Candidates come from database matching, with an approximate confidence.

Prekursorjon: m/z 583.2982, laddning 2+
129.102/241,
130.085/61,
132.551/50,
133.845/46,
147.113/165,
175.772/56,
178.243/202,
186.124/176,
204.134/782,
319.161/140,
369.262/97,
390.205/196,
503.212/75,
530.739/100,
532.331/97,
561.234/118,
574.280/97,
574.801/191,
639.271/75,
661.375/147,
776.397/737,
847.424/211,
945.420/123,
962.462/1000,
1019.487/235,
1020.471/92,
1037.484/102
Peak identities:
y1: 147.113
y2: 204.134
y3: 319.161
y4: 390.205
b3: 369.262
b4: 532.331
b5: 661.375
b6: 776.397
b7: 847.424
b8: 962.462
b9: 1019.487
y1-H2O: 129.102
y1-NH3: 130.085
y2-H2O: 186.124
b8-NH3: 945.420
prec-H2O(2+): 574.280
Candidates:
  RLVYEDADGK [confident, 99%]
Elemental formula: C50H80N14O18; Monoisotopic mass: 1164.5775 Da; Precursor mass error: +3.7 ppm; Matched intensity: 80%; Cleavages seen: 7 of 9; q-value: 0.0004; Residues whose order the peaks leave open: R1-V3

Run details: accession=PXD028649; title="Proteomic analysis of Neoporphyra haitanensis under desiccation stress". Sample source (organism): Pyropia haitanensis. The study asks how the intertidal red alga Neoporphyra haitanensis responds at the protein level to desiccation and rehydration cycling. Thalli were air-dried to set relative water contents and then rehydrated. These runs compare fully hydrated thalli with thalli dried to 5% relative water content, using label-free proteomics. The sample: material: thalli; treatment: hydrated (control). The digest was prepared with trypsin. Setup: Orbitrap Fusion Lumos, HCD.